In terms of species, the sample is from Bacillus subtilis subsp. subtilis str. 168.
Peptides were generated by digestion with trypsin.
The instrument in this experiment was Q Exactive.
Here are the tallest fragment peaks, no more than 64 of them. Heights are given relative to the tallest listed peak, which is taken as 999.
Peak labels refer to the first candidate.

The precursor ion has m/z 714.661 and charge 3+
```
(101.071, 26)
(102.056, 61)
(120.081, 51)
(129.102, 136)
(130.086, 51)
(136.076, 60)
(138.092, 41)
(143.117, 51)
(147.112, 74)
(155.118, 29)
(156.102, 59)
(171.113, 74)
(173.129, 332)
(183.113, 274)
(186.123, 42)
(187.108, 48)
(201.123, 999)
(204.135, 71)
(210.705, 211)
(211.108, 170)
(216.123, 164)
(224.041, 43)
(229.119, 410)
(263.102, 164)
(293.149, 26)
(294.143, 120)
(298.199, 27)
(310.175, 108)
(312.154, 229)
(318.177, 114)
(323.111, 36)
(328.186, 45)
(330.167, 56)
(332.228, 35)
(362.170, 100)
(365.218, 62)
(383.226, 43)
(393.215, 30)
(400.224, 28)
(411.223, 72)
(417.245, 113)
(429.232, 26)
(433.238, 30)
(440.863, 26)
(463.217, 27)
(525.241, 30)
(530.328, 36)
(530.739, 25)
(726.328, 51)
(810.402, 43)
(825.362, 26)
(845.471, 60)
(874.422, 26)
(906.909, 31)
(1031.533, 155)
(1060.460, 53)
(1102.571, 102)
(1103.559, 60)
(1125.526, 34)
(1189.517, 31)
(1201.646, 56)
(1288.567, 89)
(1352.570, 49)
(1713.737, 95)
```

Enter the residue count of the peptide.
It has 18 residues.

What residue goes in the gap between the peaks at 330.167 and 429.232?
The spacing of 99.065 matches valine (V), whose residue mass is 99.068.

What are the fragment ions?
{"y1": 147.112, "y3": 332.228, "y7": 874.422, "y9": 1060.460, "y9++": 530.739, "y10": 1189.517, "y11": 1352.570, "y12++": 726.328, "y14": 1713.737, "y15++": 906.909, "b2": 229.119, "b3": 330.167, "b4": 429.232, "y1-H2O": 129.102, "y1-NH3": 130.086, "b2-H2O": 211.108, "b3-H2O": 312.154, "b4-H2O": 411.223, "a1": 102.056, "a2": 201.123, "internal GK": 186.123, "internal FD": 263.102, "internal VFD": 362.170, "internal TVFD": 463.217, "F immonium": 120.081, "Y immonium": 136.076}

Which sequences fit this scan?
EVTVFDVYEGEHM[+15.9949]EEGKK
Match confidence: 98%
Close rivals: none found

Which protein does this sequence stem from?
Phenylalanine--tRNA ligase beta subunit (pheT, P17922), residues 746 to 763.

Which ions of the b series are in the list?
b2, b3 and b4.